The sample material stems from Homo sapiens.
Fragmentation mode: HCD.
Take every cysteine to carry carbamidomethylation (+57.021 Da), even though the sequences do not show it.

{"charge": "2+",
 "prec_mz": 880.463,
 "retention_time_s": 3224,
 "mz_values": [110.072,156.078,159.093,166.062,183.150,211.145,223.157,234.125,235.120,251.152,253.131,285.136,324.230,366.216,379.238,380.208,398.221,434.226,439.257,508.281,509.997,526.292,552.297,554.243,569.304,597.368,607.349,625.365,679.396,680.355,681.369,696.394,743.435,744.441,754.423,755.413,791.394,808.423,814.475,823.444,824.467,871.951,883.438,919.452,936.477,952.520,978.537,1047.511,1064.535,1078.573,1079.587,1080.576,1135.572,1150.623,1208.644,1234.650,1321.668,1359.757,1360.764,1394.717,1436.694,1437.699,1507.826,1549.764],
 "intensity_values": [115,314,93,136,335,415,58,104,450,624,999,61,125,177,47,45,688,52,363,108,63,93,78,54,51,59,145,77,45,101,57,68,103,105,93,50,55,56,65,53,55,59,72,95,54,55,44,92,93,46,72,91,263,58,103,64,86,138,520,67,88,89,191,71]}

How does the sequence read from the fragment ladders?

The precursor ion at m/z 880.463 carries charge 2+, so its neutral mass is 1758.911 Da.

y-ion ladder, read starting at the C-terminus, from H2O plus a proton (19.018):
y1 156.078: +137.060 = H
y2 253.131: +97.053 = P
y3 366.216: +113.085 = L/I
y4 552.297: +186.081 = W
y(n) 680.355: +128.058 = a mass that would fit Q, or A + G
y(n) 808.423: +128.068 = Q
y(n) 936.477: +128.054 = Q
y(n) 1064.535: +128.058 = Q
y(n) 1135.572: +71.037 = A
y(n) 1234.650: +99.078 = V
y(n) 1321.668: +87.018 = S
y(n) 1436.694: +115.026 = D
Whole peptide (MH+) minus the last y ion: 323.22 = unidentified residues

We read the b series from the N-terminus, starting from a proton (1.007):
b2 211.145: +210.138 = a mass that would fit L/I + P
b3 324.230: +113.085 = L/I
b4 439.257: +115.027 = D
b5 526.292: +87.035 = S
b6 625.365: +99.073 = V
b7 696.394: +71.029 = A
b9 952.520: +256.126 = possibly Q + Q
b10 1080.576: +128.056 = Q
b(n) 1208.644: +128.068 = a mass that would fit Q, or A + G
b(n) 1394.717: +186.073 = W
Beyond the last b ion, up to the whole peptide (MH+, less water): 347.19 = unidentified residues

That gives (210.138 Da)LDSVAQQQ(128.068 Da)WLPH; these steps do not settle the rest. Leu and Ile weigh the same, so both are written L.

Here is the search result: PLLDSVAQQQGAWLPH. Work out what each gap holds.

Gap 210.138 -> PL (210.137)
Gap 128.068 -> GA (128.059)
Its calculated mass is 1758.905 Da, and the precursor gives 1758.911.

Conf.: 99%
Fragment annotation: {"253.131": "y2", "235.120": "y2-H2O", "211.145": "b2", "439.257": "b4", "183.150": "a2", "156.078": "y1", "1135.572": "y10", "366.216": "y3", "607.349": "b6-H2O", "324.230": "b3", "110.072": "imm H", "508.281": "b5-H2O", "1208.644": "b12", "680.355": "y6", "919.452": "y8-NH3", "159.093": "imm W", "526.292": "b5", "1064.535": "y9", "1047.511": "y9-NH3", "1080.576": "b10", "1437.699": "y13 13C", "1436.694": "y13", "1321.668": "y12", "552.297": "y4", "625.365": "b6", "696.394": "b7", "1394.717": "b13", "1234.650": "y11", "597.368": "a6", "871.951": "precursor-NH3++", "808.423": "y7", "791.394": "y7-NH3", "952.520": "b9", "936.477": "y8"}